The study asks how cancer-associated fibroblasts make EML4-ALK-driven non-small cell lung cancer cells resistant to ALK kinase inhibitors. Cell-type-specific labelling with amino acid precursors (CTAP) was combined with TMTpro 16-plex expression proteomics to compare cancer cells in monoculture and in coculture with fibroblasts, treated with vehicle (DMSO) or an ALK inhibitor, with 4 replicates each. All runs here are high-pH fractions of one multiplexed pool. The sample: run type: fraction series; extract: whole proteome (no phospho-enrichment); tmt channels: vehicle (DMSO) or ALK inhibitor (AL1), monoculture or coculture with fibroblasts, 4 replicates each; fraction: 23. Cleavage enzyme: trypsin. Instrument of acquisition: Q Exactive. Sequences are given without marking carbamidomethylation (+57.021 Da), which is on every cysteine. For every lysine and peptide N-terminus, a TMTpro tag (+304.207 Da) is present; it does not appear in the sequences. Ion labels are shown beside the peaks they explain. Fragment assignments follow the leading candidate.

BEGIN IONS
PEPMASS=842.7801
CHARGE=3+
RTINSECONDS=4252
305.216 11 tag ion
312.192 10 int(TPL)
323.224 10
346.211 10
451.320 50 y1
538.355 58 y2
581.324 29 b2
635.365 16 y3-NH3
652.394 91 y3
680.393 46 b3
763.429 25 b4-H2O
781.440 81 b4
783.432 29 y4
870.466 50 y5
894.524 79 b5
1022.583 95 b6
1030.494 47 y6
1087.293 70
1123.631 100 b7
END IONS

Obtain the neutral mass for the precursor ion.
Neutral mass = 3 × (m/z − 1.00728) = 2525.318 Da.

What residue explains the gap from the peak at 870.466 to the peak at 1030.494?
The residue mass of cysteine (C) with carbamidomethylation is 160.031, which matches the gap of 160.028.

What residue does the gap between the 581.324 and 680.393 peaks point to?
Difference 99.069, in line with valine (V) (residue mass 99.068).

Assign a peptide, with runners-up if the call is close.
FEVTLQTPLYCSMNSK
Probability: 0.99